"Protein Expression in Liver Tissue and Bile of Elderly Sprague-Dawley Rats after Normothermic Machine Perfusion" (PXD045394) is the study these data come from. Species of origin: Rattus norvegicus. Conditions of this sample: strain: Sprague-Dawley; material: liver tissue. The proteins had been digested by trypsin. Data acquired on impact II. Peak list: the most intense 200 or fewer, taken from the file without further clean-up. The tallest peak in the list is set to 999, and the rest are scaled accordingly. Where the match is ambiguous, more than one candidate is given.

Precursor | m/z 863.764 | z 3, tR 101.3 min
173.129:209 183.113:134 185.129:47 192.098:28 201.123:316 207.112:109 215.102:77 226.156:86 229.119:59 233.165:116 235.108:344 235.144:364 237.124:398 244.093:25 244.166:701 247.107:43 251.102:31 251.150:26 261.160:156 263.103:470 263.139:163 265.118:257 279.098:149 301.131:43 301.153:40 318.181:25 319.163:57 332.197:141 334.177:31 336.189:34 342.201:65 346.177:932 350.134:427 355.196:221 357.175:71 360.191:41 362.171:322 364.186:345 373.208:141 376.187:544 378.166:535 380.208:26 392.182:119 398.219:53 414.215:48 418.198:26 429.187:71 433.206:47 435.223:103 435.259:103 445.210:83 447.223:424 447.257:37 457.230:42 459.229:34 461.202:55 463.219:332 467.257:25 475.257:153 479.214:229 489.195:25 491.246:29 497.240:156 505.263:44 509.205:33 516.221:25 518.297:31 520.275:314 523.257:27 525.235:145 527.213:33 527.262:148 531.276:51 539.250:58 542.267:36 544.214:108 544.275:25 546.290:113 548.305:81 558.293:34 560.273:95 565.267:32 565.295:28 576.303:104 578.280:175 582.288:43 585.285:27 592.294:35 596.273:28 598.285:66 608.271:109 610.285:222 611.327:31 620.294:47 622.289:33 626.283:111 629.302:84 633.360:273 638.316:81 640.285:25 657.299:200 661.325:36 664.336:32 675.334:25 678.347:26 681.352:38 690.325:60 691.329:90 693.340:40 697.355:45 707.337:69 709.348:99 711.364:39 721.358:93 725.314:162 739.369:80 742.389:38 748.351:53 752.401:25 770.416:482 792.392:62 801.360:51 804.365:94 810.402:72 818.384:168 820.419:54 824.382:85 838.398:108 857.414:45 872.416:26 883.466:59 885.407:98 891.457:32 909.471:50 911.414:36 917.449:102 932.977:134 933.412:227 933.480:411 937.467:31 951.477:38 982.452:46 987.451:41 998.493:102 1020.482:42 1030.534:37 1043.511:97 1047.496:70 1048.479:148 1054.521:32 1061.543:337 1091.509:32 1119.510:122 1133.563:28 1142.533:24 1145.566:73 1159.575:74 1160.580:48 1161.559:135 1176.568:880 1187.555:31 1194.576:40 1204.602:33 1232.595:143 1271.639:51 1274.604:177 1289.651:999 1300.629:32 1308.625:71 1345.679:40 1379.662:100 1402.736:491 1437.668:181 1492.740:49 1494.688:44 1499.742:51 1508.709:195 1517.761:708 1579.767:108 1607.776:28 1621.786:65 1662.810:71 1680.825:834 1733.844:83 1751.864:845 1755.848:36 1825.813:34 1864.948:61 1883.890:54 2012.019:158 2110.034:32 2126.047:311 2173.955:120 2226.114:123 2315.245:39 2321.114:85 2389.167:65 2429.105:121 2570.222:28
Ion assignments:
244.166: y(2)
373.208: y(3)
520.275: y(4)
633.360: y(5)
770.416: y(6)
933.480: y(7)
1061.543: y(8)
531.276: y(8)++
1176.568: y(9)
1289.651: y(10)
1402.736: y(11)
1517.761: y(12)
1680.825: y(13)
1751.864: y(14)
1864.948: y(15)
932.977: y(15)++
2012.019: y(16)
2226.114: y(18)
2389.167: y(19)
201.123: b(2)
364.186: b(3)
578.280: b(5)
909.471: b(8)
1187.555: b(10)
226.156: y(2)-H2O
355.196: y(3)-H2O
752.401: y(6)-H2O
1271.639: y(10)-H2O
1499.742: y(12)-H2O
1662.810: y(13)-H2O
1733.844: y(14)-H2O
183.113: b(2)-H2O
346.177: b(3)-H2O
560.273: b(5)-H2O
707.337: b(6)-H2O
820.419: b(7)-H2O
891.457: b(8)-H2O
1054.521: b(9)-H2O
173.129: a(2)
336.189: a(3)
185.129: int(LA)
207.112: int(AY-CO)
215.102: int(VD)
229.119: int(DI)
233.165: int(FL-CO)
235.108: int(AY)
235.144: int(YV-CO)
237.124: int(TY-CO)
244.093: int(DQ)
247.107: int(TY-H2O)
251.102: int(YD-CO)
251.150: int(HI)
261.160: int(FL)
263.103: int(DF)
263.139: int(YV)
265.118: int(TY)
279.098: int(YD)
301.131: int(YH)
332.197: int(FLA)
342.201: int(DIL)
350.134: int(AYD)
357.175: int(LDQ)
362.171: int(VDF)
376.187: int(DFL)
378.166: int(YVD)
392.182: int(YDI)
398.219: int(HIF)
414.215: int(YHI)
429.187: int(QYH)
447.223: int(DFLA)
457.230: int(DILD)
463.219: int(LAYD)
475.257: int(VDFL)
479.214: int(TYVD)
505.263: int(YDIL)
525.235: int(YVDF)
527.262: int(HIFE)
544.214: int(DQYH)
Candidates:
- VTYVDFLAYDILDQYHIFEPK (99%)
PTMs: none | Molecular formula: C125H177N25O35 | Theoretical neutral mass: 2588.2839 Da | Backbone bonds with an ion: 17 of 20 | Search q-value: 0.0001 | Neutral mass: 2588.270 Da